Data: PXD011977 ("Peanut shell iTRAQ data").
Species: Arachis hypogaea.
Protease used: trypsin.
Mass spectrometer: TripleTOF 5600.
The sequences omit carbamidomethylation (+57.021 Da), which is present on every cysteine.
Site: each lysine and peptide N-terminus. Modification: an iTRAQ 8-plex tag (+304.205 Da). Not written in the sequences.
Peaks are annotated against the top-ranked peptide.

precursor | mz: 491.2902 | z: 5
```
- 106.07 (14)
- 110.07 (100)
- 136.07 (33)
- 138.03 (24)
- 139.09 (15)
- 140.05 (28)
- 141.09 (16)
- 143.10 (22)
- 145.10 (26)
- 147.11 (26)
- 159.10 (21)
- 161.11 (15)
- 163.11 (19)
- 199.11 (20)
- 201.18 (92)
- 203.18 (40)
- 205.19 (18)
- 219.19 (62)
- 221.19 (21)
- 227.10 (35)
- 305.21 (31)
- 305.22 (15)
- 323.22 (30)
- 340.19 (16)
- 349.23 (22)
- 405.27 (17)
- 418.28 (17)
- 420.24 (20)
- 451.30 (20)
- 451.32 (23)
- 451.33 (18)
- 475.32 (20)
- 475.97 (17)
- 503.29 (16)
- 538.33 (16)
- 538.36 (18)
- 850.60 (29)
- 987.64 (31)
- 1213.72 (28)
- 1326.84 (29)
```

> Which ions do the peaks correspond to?
451.32 (y1 +K), 538.36 (y2 +S), 850.60 (b2 +LK), 987.64 (b3 +H), 1326.84 (b6 +PEL), 475.97 (b7^3 +V), 340.19 (internal-PEL), 110.07 (imm(H))

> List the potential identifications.
LKHPELVMEQTSK [99%]

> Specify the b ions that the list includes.
b2, b3, b6 and b7.

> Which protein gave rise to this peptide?
C2H2-type domain-containing protein (Ahy_B08g090203, A0A444XZR6), residues 349 to 361 (not unique: other genes encoding it, 1).